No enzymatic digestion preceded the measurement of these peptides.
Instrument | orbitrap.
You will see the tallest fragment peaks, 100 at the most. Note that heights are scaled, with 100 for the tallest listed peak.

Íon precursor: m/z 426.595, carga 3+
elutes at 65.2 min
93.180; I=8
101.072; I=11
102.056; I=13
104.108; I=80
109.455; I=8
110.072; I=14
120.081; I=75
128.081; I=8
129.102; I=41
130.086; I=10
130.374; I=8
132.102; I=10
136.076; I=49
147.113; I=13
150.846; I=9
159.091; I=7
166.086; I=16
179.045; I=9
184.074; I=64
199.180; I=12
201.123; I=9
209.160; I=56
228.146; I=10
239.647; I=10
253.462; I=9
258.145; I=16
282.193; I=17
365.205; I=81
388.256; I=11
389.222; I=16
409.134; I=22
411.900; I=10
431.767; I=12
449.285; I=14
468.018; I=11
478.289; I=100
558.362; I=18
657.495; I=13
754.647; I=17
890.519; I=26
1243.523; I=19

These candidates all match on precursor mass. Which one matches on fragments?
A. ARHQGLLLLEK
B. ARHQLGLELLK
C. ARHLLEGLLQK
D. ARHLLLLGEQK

Best fit: C
Looking at matched b and y ions, we get 3 for A, 3 for B, 9 for C and 5 for D.

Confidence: almost certain
Fragment assignments: 101.072 (immonium Q), 102.056 (immonium E), 110.072 (immonium H), 129.102 (y1-H2O), 130.086 (y1-NH3), 147.113 (y1), 228.146 (b2), 239.647 (b4(2+)), 258.145 (y2-NH3), 365.205 (b3), 388.256 (y3), 389.222 (b7(2+)), 478.289 (b4), 558.362 (y5), 890.519 (b8)